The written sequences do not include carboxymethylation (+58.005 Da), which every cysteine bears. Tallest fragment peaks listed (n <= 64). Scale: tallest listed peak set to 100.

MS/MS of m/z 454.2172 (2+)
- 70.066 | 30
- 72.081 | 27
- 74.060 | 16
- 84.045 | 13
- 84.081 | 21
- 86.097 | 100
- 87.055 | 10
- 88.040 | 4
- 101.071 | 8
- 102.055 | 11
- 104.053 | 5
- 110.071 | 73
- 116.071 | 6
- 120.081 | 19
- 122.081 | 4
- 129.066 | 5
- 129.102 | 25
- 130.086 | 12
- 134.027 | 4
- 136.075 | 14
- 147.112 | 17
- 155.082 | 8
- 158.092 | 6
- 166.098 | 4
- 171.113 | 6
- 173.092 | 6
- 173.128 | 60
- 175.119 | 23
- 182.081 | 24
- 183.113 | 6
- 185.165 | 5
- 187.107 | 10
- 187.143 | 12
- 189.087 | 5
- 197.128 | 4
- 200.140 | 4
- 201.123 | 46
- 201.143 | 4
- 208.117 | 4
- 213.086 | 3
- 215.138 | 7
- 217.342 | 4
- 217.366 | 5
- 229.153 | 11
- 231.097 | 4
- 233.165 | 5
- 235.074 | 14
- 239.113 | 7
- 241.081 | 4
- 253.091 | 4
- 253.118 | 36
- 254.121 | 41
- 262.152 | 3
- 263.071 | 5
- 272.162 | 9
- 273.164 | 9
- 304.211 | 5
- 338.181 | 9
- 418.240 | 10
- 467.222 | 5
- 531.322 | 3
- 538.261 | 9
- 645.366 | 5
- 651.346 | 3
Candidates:
1. TCNISVGR: firm, 98%
Elemental formula: C35H62N12O14S | Precursor error: -3.4 ppm | Intensity explained: 25% | Cleavages seen: 4 of 7 | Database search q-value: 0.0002 | Order not shown by the fragments: T1-C2, S5-G7
Assigned peaks:
Imm-V 72.081
a1 74.060
Imm-L/I 86.097
Imm-N 87.055
y1-NH3 158.092
y1 175.119
a2 235.074
b2 263.071
y4 418.240
y5 531.322
y6 645.366

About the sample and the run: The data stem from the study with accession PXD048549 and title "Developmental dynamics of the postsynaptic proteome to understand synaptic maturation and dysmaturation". Organisms in this study: Callithrix jacchus and Mus musculus. Conditions of this sample: health: normal; time: adult; extract: postsynaptic density fraction. Proteins were proteolysed with trypsin. How were the spectra acquired? On Q Exactive HF-X, using HCD.